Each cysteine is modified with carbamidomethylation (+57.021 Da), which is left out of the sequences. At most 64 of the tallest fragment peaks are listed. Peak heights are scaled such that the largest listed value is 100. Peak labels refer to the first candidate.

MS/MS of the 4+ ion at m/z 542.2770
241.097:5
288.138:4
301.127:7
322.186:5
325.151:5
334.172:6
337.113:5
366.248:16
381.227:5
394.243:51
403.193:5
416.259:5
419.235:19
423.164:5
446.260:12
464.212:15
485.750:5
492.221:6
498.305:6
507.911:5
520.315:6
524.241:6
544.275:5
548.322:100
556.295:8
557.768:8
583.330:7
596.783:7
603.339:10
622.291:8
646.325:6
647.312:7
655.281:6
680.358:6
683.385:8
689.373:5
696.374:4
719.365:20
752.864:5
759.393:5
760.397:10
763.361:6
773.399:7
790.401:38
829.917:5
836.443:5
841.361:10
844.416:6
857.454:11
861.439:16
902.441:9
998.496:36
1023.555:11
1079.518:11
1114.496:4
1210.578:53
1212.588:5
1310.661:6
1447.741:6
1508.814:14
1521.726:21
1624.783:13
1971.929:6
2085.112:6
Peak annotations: none made
Proposed peptides: unidentified

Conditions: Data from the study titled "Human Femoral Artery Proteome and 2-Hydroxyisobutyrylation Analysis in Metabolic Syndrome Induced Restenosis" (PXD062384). The biological source of the sample is Homo sapiens. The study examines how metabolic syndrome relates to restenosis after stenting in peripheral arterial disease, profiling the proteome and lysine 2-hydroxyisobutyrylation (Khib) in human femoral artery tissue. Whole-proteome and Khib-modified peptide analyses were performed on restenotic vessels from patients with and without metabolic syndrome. Proteins were subjected to digestion with trypsin. Run on timsTOF Pro. These are deconvoluted peaks, so an ion of higher charge, the precursor included, can appear at its 1+ m/z.